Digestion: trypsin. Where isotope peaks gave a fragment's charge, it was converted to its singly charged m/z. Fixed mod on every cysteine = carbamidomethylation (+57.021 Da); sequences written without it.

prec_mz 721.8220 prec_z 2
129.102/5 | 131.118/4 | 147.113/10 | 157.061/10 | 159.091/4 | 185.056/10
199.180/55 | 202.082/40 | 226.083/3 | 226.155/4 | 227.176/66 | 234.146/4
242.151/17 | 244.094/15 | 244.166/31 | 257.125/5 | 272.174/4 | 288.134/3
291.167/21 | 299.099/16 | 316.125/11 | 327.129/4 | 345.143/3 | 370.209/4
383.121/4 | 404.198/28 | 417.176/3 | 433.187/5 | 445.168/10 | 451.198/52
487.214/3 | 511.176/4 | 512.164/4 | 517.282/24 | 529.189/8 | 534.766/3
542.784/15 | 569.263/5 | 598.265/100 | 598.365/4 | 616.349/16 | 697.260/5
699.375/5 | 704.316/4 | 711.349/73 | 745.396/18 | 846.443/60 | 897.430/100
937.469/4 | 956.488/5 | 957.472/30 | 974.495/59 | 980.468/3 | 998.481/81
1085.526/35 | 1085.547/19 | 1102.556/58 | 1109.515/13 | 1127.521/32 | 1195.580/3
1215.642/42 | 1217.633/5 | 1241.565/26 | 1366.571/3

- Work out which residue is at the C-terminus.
  K, that is, lysine.

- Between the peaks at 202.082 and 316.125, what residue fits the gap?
  Peak-to-peak difference 114.043; matches asparagine (N), residue mass 114.043.

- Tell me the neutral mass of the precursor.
  The calculation (m/z − 1.00728) × 2 returns 1441.629 Da.

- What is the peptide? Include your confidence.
  SNNETWIFCGSK (almost certain, 99%)

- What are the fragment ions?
  147.11 is y1 | 234.15 is y2 | 291.17 is y3 | 451.20 is y4 | 598.27 is y5 | 711.35 is y6 | 897.43 is y7 | 998.48 is y8 | 1127.52 is y9 | 1241.57 is y10 | 202.08 is b2 | 316.13 is b3 | 445.17 is b4 | 129.10 is y1-18 | 433.19 is y4-18 | 980.47 is y8-18 | 1109.52 is y9-18 | 185.06 is b2-17 | 299.10 is b3-17 | 529.19 is b5-17 | 288.13 is a3 | 417.18 is a4 | 226.08 is int. NE-18 | 244.09 is int. NE | 327.13 is int. NET-18 | 345.14 is int. NET | 159.09 is W immonium

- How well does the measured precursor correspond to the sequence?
  Theoretical m/z = 721.8221, thus error = -0.1 ppm.

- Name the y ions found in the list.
  y1, y2, y3, y4, y5, y6, y7, y8, y9 and y10.

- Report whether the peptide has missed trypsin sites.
  Missed sites: 0.

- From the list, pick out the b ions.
  b2, b3 and b4.